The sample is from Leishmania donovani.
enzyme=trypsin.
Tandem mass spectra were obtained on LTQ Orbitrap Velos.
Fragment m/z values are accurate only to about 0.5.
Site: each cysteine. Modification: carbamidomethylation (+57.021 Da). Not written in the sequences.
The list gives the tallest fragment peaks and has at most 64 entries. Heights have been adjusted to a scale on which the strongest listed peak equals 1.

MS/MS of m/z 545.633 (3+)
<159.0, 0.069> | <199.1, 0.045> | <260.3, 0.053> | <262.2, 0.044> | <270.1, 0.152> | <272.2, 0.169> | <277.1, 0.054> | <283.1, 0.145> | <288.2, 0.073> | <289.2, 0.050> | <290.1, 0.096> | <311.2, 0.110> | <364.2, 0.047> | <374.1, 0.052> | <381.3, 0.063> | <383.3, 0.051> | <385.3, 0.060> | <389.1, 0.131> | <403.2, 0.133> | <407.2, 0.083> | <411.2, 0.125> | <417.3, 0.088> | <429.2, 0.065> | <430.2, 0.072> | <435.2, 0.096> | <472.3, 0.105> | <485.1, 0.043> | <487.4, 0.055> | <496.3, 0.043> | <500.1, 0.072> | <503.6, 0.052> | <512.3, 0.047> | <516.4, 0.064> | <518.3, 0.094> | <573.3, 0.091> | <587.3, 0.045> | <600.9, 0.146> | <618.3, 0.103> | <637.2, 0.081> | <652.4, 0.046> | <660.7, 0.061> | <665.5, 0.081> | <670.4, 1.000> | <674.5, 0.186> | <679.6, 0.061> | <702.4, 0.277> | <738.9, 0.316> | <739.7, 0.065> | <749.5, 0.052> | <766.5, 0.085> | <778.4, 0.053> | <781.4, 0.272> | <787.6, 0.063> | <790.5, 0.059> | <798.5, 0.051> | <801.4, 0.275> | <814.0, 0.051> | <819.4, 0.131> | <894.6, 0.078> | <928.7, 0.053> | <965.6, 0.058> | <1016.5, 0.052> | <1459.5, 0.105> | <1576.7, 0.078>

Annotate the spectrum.
385.3 y3 +PIR | 472.3 y4 +S | 573.3 y5 +T | 670.4 y6 +P | 798.5 y7 +K | 500.1 y9++ +SL | 600.9 y11++ +TT | 738.9 y13++ +EF | 159.0 b2 +AS | 435.2 b4 +EF | 637.2 b6 +TT | 965.6 b9 +SLK | 652.4 y6-H2O | 781.4 y7-NH3 | 894.6 y8-NH3 | 417.3 b4-H2O | 518.3 b5-H2O | 819.4 b8-H2O | 407.2 a4 | 270.1 b3-H2O or y2-H2O | 665.5 b13-H2O++ or y12-H2O++ | 674.5 b13++ or y12++

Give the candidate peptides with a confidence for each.
ASEFTTSLKPTSPIR
P(correct): 0.99

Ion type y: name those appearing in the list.
y3, y4, y5, y6, y7, y9, y11 and y13.